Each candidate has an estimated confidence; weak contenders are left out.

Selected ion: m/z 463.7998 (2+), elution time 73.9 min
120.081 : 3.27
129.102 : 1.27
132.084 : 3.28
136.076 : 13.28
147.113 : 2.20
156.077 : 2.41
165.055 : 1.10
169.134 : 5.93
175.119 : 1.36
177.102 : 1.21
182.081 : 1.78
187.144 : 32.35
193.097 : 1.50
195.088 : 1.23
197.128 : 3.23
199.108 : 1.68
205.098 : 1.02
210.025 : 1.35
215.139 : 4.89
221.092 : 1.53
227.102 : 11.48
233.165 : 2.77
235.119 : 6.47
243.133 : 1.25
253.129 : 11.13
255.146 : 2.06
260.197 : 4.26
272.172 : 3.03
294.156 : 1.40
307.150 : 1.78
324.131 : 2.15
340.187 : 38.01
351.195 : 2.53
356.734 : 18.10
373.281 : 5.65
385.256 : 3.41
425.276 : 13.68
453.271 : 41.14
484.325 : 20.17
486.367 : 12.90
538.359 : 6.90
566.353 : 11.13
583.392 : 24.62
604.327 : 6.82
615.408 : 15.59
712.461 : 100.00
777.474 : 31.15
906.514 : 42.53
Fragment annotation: 129.10: y1-H2O, 147.11: y1, 187.14: a2, 197.13: b2-H2O, 215.14: b2, 260.20: y2, 340.19: IPE internal, 356.73: y6^2, 373.28: y3, 453.27: IPEI internal, 486.37: y4, 566.35: PEIII internal, 615.41: y5, 712.46: y6
Possible sequences:
1. TIPEIIIK (confidence 99%)
Modifications: none; Precursor error: +0.2 ppm; Matched intensity: 55%; Bond coverage: 6 of 7; Protein: Coagulation factor XIII A chain (F13A1, P00488); Residues: 629-636; Taxon: Homo sapiens; Measured neutral mass: 925.585 Da; Peptide ends: one end was not made by the enzyme; Order taken from the database: T1-I2

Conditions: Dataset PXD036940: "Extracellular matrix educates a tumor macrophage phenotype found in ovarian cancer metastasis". Biological source: Homo sapiens. The protein sample was treated with trypsin for digestion. Instrument used: Q Exactive.